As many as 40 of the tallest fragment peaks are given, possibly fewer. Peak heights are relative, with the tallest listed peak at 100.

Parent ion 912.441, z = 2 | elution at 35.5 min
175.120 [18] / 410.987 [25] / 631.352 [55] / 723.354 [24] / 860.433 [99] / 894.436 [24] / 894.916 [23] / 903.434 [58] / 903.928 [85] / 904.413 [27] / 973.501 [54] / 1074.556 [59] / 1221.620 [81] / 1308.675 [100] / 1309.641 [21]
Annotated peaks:
175.120,y_1
631.352,y_5
723.354,y_13++
860.433,y_8
903.434,precursor-H2O++
903.928,precursor-NH3++
973.501,y_9
1074.556,y_10
1221.620,y_11
1308.675,y_12
Sequence: QYSHSFTIGGDQQTVR, probability 0.99
PTMs: none
Elemental formula: C78H118N24O27
Bond coverage: 8 of 15
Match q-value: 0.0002
Stretches of unproven order: Q1-S3, G9-D11, Q12-V15

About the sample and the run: The analysed material came from Brucella abortus. Experimental condition: strain: 104-M; material: cells. Proteolytic enzyme: trypsin. Acquired on Q Exactive.